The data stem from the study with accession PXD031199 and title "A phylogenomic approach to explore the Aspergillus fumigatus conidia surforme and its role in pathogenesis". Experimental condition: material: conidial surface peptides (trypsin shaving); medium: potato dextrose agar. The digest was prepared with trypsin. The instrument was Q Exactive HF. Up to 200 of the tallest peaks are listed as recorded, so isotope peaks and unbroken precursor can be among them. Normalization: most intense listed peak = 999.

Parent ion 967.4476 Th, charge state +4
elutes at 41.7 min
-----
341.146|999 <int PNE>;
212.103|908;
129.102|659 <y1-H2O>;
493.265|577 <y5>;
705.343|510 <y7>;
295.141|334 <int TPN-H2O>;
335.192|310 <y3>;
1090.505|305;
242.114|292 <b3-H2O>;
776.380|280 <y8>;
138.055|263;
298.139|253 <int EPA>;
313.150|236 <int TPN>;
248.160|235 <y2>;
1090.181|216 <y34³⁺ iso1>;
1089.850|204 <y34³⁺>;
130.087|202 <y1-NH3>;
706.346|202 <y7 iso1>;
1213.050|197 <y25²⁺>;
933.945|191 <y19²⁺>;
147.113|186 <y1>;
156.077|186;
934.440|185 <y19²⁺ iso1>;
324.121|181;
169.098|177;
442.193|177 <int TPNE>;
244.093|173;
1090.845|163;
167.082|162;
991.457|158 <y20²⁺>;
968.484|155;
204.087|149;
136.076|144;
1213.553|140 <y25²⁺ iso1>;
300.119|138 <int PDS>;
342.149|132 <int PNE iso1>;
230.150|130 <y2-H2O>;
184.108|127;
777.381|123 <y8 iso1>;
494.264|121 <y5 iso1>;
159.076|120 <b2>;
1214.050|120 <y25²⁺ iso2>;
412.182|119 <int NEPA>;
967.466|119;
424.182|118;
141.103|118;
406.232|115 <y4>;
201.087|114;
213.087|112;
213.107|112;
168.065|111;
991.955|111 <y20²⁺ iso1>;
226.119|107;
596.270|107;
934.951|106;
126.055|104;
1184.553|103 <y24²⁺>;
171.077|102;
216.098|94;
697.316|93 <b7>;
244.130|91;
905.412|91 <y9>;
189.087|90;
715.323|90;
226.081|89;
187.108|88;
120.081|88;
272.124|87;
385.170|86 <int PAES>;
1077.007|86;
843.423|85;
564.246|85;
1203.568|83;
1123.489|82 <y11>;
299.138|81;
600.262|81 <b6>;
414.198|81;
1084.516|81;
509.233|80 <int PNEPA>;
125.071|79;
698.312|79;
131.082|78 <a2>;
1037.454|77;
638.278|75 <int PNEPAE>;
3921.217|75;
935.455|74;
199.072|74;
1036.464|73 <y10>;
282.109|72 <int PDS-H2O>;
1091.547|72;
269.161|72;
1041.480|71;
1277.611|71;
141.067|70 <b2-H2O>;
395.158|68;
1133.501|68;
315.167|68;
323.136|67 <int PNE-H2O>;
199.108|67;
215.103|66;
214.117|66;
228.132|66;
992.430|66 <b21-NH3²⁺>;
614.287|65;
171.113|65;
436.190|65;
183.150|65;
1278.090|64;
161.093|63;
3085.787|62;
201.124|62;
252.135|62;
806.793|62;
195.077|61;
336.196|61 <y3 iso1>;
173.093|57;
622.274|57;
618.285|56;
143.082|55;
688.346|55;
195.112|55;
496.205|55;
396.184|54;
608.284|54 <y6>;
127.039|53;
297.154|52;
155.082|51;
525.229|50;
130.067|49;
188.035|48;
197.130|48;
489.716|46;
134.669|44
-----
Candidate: ASTPNEPAESGTATKGSEAVDSTLGRASASMEAPDSASTK (0.90)
PTMs: none | Molecular formula: C155H256N46O67S | Monoisotopic mass: 3865.7760 Da | Cleavages seen: 18 of 39 | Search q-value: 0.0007 | Order not fixed by the main ion series: A1-S2, T3-E6, A8-K15, S17-V20, S22-A29